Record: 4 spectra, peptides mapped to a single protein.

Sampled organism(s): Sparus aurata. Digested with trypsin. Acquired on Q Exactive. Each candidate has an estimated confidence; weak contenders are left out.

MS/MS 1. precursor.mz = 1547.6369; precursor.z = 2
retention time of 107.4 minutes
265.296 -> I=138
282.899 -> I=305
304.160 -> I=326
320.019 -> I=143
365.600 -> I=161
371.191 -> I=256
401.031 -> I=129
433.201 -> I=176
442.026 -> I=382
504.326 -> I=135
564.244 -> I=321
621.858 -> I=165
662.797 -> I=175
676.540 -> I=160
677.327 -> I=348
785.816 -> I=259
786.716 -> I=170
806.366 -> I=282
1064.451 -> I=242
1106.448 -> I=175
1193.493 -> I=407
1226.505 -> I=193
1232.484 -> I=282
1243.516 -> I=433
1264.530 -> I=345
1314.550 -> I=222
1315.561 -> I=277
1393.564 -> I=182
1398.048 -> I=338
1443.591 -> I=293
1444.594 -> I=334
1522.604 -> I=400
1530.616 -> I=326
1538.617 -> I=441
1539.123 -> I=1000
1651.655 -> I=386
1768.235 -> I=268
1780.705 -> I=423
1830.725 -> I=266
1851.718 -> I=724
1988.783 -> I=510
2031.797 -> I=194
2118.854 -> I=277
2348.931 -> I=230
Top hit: AVEAFNDTEEHAEEEEAEEEELMEER - 0.99
What each peak is:
- 304.160: y2
- 371.191: b4
- 433.201: y3
- 564.244: y4
- 677.327: y5
- 806.366: y6
- 1064.451: y8
- 1106.448: b10
- 1193.493: y9
- 1226.505: b11-NH3
- 1243.516: b11
- 1264.530: y10
- 1314.550: b12
- 1315.561: b12 13C
- 1393.564: y11
- 1398.048: y23^2
- 1443.591: b13
- 1444.594: b13 13C
- 1522.604: y12
- 1538.617: parent-H2O^2
- 1539.123: parent-NH3^2
- 1651.655: y13
- 1780.705: y14
- 1830.725: b16
- 1851.718: y15
- 1988.783: y16

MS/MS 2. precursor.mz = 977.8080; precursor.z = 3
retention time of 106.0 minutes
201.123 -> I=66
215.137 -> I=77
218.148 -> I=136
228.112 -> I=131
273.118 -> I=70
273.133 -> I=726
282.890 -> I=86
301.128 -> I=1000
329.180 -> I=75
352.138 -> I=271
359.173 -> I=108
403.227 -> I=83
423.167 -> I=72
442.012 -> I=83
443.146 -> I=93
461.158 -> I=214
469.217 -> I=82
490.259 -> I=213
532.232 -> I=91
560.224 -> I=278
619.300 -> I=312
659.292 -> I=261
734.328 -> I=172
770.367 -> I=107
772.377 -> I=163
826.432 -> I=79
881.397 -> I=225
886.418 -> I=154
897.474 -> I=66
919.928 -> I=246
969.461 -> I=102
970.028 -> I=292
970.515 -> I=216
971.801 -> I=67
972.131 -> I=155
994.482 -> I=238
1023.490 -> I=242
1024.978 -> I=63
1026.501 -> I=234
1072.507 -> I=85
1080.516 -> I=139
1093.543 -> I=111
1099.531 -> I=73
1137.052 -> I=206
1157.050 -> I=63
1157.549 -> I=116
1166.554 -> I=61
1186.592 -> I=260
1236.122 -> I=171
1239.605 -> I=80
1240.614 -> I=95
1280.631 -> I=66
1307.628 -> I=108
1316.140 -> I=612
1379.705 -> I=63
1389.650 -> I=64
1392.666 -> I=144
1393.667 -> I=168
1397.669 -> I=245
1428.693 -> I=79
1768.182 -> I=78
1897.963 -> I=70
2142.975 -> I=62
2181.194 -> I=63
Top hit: HYC(cam)VVLNPVARDDGNQVLFDESGQAK - 0.99
What each peak is:
- 201.123: y2-NH3
- 218.148: y2
- 273.118: internal-SGQ
- 273.133: a2
- 301.128: b2
- 329.180: y3-NH3
- 359.173: internal-C(cam)VV
- 403.227: y4
- 423.167: internal-YC(cam)V
- 443.146: b3-H2O
- 461.158: b3
- 490.259: y5
- 532.232: a4
- 560.224: b4
- 619.300: y6
- 659.292: b5
- 734.328: y7
- 770.367: b13^2
- 772.377: b6
- 881.397: y8
- 886.418: b7
- 919.928: b16^2
- 969.461: b17^2
- 971.801: parent-H2O^3
- 972.131: parent-NH3^3
- 994.482: y9
- 1023.490: y19^2
- 1080.516: y20^2
- 1093.543: y10
- 1099.531: b19^2
- 1137.052: y21^2
- 1157.050: b20^2
- 1157.549: b20^2 13C
- 1186.592: y22^2
- 1236.122: y23^2
- 1307.628: y24-NH3^2
- 1316.140: y24^2
- 1392.666: y13
- 1393.667: y13 13C
- 1397.669: y25^2
- 2142.975: y20-NH3

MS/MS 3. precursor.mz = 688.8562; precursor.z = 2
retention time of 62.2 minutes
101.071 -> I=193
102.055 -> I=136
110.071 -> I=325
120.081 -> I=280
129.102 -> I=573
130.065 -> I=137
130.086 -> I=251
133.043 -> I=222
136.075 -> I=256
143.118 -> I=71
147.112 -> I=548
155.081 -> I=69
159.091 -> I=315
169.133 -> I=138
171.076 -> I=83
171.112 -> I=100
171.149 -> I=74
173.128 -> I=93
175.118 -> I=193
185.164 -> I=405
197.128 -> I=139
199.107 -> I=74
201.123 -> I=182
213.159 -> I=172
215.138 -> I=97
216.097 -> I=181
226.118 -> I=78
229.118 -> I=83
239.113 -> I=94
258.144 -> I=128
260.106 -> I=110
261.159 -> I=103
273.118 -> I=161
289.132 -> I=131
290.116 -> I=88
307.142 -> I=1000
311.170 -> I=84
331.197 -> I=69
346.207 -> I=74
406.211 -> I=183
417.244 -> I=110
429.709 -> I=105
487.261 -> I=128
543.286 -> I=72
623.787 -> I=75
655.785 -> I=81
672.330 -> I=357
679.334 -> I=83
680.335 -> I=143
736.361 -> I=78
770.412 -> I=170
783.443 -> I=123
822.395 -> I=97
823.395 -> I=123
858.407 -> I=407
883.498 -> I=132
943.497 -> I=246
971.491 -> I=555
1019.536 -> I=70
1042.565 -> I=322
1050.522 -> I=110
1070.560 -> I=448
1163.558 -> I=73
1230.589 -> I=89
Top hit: RVTGEEWLVC(cam)K - 0.99
What each peak is:
- 102.055: imm(E)
- 129.102: y1-H2O
- 130.086: y1-NH3
- 133.043: imm(C(cam))
- 147.112: y1
- 159.091: imm(W)
- 258.144: internal-VTG
- 289.132: y2-H2O
- 290.116: y2-NH3
- 307.142: y2
- 406.211: y3
- 429.709: b7^2
- 543.286: b5
- 672.330: b6
- 680.335: parent-NH3^2
- 858.407: b7
- 943.497: a8
- 971.491: b8
- 1042.565: a9
- 1070.560: b9
- 1230.589: b10

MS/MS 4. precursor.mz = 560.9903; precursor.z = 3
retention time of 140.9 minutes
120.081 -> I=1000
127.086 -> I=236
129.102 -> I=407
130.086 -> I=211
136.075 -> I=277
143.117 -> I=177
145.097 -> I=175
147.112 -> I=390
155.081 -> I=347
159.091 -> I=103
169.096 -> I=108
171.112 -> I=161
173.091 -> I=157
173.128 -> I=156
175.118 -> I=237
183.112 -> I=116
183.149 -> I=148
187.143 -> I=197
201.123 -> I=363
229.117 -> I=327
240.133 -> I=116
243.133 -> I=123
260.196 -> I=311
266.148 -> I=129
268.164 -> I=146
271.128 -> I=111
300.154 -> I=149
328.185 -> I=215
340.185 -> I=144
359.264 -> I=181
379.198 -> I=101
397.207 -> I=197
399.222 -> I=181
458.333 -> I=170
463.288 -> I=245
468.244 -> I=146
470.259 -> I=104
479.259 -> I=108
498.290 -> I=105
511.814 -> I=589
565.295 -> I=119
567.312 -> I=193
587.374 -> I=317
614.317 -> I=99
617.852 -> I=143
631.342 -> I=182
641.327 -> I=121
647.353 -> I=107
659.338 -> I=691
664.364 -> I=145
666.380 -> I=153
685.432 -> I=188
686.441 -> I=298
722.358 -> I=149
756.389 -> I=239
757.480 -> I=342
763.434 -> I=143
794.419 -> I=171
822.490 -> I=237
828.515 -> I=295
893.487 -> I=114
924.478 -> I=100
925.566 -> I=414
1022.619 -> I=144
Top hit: GPLEYVPPAAVEVVLK - 0.99
What each peak is:
- 127.086: a2
- 129.102: y1-H2O
- 130.086: y1-NH3
- 136.075: imm(Y)
- 143.117: internal-AV-CO
- 147.112: y1
- 155.081: b2
- 169.096: internal-PA
- 171.112: internal-AV
- 201.123: internal-VE-CO
- 229.117: internal-VE
- 240.133: internal-PAA
- 243.133: internal-LE
- 260.196: y2
- 266.148: internal-PPA
- 268.164: b3
- 300.154: internal-AVE
- 328.185: internal-VEV
- 340.185: internal-PLE
- 359.264: y3
- 379.198: b4-H2O
- 397.207: b4
- 399.222: internal-AVEV
- 458.333: y4
- 463.288: y9^2
- 468.244: internal-PAAVE
- 511.814: y10^2
- 565.295: internal-PPAAVE
- 567.312: internal-PAAVEV
- 587.374: y5
- 631.342: a6
- 641.327: b6-H2O
- 659.338: b6
- 686.441: y6
- 756.389: b7
- 757.480: y7
- 828.515: y8
- 924.478: b9
- 925.566: y9
- 1022.619: y10

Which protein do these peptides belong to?
Major vault protein (MVP, A0A671WGR6).

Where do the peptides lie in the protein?
HYCVVLNPVARDDGNQVLFDESGQAK (70-95), RVTGEEWLVCK (203-213), AVEAFNDTEEHAEEEEAEEEELMEER (349-374), GPLEYVPPAAVEVVLK (395-410).

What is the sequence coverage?
Of 882 residues, they cover 79 (9%).